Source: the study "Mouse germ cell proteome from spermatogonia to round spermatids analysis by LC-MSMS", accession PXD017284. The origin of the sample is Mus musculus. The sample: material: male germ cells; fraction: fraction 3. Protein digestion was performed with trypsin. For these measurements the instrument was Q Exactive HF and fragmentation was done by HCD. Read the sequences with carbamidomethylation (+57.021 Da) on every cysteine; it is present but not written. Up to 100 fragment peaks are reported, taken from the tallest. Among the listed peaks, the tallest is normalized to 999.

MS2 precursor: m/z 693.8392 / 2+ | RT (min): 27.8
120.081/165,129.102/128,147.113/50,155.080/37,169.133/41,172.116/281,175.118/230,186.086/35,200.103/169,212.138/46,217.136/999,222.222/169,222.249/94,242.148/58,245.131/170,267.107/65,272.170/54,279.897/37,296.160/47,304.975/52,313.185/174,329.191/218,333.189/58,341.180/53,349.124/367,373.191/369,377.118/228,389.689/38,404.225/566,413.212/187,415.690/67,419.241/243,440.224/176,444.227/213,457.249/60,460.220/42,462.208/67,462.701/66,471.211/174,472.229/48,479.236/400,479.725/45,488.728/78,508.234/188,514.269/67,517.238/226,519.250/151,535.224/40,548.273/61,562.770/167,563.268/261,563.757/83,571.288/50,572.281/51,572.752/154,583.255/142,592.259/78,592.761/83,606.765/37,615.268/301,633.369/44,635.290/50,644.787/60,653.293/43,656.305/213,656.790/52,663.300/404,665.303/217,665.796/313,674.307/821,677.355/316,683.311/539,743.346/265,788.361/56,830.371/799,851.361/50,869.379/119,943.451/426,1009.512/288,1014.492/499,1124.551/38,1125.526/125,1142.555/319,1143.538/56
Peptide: MIQALSSHDAGTR
Reliability: almost certain
Other contenders: none
Theoretical neutral mass: 1385.6721 Da | Matched intensity: 41% | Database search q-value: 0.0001 | Protein match: Cullin-7 (Cul7, Q8VE73) | Protein positions: 182-194 | Organism: Mus musculus
Labelled peaks: 175.118 is y1; 333.189 is y3; 404.225 is y4; 519.250 is y5; 656.305 is y6; 743.346 is y7; 830.371 is y8; 415.690 is y8++; 943.451 is y9; 472.229 is y9++; 1014.492 is y10; 1142.555 is y11; 245.131 is b2; 373.191 is b3; 444.227 is b4; 1124.551 is y11-H2O; 1125.526 is y11-NH3; 562.770 is y11-H2O++; 563.268 is y11-NH3++; 217.136 is a2; 313.185 is int IQA